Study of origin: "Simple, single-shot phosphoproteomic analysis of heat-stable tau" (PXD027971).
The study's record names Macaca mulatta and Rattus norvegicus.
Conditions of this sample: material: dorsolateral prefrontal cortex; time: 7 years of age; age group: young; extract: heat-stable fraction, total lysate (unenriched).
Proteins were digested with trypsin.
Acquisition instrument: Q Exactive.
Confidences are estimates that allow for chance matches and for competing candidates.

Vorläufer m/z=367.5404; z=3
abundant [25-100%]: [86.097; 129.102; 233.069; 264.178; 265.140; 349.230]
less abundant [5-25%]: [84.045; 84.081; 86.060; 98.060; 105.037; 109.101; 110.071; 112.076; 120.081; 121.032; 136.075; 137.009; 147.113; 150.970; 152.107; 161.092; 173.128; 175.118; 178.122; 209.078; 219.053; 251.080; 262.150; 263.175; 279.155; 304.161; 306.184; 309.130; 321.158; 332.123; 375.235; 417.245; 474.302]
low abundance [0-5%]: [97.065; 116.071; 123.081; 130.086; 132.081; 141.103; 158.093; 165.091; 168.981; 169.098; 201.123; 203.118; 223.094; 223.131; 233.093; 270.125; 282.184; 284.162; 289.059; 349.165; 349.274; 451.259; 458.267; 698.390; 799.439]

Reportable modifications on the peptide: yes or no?
Negative.

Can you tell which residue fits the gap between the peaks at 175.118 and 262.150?
Spacing 87.032 -> serine (S), residue mass 87.032.

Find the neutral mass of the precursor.
1099.599 Da, obtained as 3 × (m/z − 1.00728).

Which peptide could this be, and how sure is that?
  TSLTSHVLSR (confidence 99%)

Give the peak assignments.
175.118 -> y1; 262.150 -> y2; 375.235 -> y3; 474.302 -> y4; 306.184 -> y5++; 698.390 -> y6; 799.439 -> y7; 158.093 -> y1-NH3; 284.162 -> b3-H2O; 161.092 -> a2; 86.097 -> immonium L/I; 110.071 -> immonium H